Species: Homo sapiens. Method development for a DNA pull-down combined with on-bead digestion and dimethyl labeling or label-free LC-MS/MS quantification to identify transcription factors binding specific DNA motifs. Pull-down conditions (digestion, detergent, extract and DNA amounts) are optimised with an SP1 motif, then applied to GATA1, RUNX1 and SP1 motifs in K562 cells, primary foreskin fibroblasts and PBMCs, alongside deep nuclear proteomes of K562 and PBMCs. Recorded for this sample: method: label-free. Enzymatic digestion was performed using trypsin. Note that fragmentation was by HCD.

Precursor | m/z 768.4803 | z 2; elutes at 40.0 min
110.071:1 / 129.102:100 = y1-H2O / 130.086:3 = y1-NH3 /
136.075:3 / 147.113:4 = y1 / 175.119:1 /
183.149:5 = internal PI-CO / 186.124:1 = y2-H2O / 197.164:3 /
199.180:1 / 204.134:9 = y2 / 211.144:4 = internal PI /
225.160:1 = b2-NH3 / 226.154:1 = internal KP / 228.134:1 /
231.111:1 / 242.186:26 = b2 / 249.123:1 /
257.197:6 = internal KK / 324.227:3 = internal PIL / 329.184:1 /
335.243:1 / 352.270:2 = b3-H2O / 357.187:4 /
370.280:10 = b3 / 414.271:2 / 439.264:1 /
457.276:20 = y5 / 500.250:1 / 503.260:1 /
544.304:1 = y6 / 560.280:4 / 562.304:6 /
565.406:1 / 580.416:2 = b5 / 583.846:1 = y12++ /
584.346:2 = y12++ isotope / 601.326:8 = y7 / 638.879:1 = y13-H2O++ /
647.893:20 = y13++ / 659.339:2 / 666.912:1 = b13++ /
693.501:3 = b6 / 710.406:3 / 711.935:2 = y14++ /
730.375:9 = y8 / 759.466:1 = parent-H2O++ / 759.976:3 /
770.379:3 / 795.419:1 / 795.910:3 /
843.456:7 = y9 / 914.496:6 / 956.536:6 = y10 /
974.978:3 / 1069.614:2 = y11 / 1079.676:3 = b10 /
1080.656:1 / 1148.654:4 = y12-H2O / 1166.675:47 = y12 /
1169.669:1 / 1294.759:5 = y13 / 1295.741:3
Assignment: LKKPILLEGSPGVGK
ID confidence: 99%
Close rivals: none in contention
Formula: C71H126N18O19
Precursor mass error: +0.9 ppm
Explained intensity: 83%
Backbone bonds with an ion: 12 of 14
Protein's organism: Homo sapiens
Residues the ladder does not order: P11-V13